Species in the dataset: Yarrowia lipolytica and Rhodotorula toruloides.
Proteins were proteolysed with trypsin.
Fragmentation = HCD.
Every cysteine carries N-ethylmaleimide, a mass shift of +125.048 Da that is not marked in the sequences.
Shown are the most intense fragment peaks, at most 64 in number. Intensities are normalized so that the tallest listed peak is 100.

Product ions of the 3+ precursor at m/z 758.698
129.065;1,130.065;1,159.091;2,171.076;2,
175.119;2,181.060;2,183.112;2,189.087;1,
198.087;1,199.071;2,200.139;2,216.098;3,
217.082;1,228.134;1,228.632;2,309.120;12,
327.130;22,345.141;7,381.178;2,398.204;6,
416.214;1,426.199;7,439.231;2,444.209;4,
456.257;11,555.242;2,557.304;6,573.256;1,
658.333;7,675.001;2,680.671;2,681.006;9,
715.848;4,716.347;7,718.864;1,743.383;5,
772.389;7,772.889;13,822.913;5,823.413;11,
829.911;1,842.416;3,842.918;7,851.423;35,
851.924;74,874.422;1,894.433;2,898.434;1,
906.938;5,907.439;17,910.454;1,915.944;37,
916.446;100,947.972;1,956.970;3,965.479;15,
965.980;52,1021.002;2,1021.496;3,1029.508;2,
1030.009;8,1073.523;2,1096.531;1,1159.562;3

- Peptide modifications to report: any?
  No modification to report.

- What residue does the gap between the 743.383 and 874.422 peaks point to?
  Observed difference: 131.039. Matching residue: methionine (M). Residue mass: 131.040.

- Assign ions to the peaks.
    175.119 y1 +R
  456.257 y4 +PPS
  228.632 y4++
  557.304 y5 +T
  743.383 y6 +W
  874.422 y7 +M
  1159.562 y10 +PST
  658.333 y11++ +R
  715.848 y12++ +D
  772.389 y13++ +L
  822.913 y14++ +T
  851.423 y15++ +G
  915.944 y16++ +E
  965.479 y17++ +V
  1029.508 y18++ +Q
  217.082 b2 +ES
  345.141 b3 +Q
  444.209 b4 +V
  573.256 b5 +E
  439.231 y4-NH3
  842.416 y15-H2O++
  842.918 y15-NH3++
  906.938 y16-H2O++
  907.439 y16-NH3++
  956.970 y17-NH3++
  1021.002 y18-NH3++
  199.071 b2-H2O
  327.130 b3-H2O
  426.199 b4-H2O
  555.242 b5-H2O
  189.087 a2
  416.214 a4
  198.087 SQ-H2O internal
  200.139 QV-CO internal
  216.098 SQ internal
  228.134 QV internal
  159.091 W immonium
  823.413 y14++ 13C
  1021.496 y18-NH3++ 13C

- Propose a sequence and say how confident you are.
  ESQVEGTLDRPSTMWTPPSR
Confidence: 99%

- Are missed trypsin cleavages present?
  No site was missed.

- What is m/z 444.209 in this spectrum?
  mz=444.209; ion=b4; description=the first 4 residues (ESQV), charge 1+